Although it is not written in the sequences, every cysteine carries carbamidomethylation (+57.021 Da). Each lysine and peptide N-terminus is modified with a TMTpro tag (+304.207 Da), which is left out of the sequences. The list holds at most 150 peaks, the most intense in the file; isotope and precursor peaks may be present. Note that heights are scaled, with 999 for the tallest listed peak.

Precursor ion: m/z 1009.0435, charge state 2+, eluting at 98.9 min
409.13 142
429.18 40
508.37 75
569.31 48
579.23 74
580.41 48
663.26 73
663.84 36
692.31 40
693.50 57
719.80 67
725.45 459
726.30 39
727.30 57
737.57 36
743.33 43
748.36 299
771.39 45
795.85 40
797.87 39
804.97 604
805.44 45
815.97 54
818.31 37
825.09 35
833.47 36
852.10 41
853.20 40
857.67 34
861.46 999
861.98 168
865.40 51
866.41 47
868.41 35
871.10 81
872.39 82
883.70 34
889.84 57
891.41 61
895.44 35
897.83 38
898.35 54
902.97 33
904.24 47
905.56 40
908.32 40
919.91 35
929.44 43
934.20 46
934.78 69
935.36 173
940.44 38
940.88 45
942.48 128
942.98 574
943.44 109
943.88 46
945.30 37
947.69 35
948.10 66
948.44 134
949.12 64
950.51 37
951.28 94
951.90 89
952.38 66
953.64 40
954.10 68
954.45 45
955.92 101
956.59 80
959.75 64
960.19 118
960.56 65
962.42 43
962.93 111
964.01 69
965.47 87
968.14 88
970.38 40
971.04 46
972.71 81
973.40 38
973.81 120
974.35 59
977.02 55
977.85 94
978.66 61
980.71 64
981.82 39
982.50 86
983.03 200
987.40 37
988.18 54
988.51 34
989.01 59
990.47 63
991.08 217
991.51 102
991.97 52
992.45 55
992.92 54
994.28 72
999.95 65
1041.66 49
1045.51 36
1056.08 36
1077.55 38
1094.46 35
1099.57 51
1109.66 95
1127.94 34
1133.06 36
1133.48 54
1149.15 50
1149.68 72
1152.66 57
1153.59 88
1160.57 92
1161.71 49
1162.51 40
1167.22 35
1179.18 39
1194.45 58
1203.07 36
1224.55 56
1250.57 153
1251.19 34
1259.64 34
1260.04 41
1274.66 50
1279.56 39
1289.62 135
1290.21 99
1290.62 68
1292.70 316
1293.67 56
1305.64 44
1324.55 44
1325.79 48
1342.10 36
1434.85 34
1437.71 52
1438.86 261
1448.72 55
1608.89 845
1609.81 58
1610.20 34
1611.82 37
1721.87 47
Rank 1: TYGVPSVTDTLGILYN, probability 99%
Modified residues: only the fixed ones; Monoisotopic mass: 2016.0740 Da; Error: -0.8 ppm; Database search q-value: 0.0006; Source protein: Maltose/maltodextrin ABC transporter, substrate binding periplasmic protein MalE (KY5_2223, A0A291Q685); Residues: 148-163; Taxon: Streptomyces formicae; Precursor neutral mass: 2016.072 Da; Order not fixed by the main ion series: G3-V4, P5-T8, D9-T10, G12-I13, L14-N16
Ion assignments: 409.13 is y3, 1292.70 is y12, 1448.72 is y14, 1611.82 is y15, 569.31 is b2, 725.45 is b4, 1109.66 is b8, 1325.79 is b10, 1438.86 is b11, 1608.89 is b13, 991.51 is y9-18, 1274.66 is y12-18, 726.30 is b4 13C, 1293.67 is y12 13C, 1609.81 is b13 13C

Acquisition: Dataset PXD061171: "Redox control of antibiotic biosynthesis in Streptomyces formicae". The sample under study is from Streptomyces formicae. Experimental condition: material: whole-cell biomass; medium: SFM agar; time: 5 days growth. Peptides were produced with trypsin as the protease. These are CID spectra acquired on Orbitrap Eclipse. Expect fragment mass errors of up to 0.5 m/z.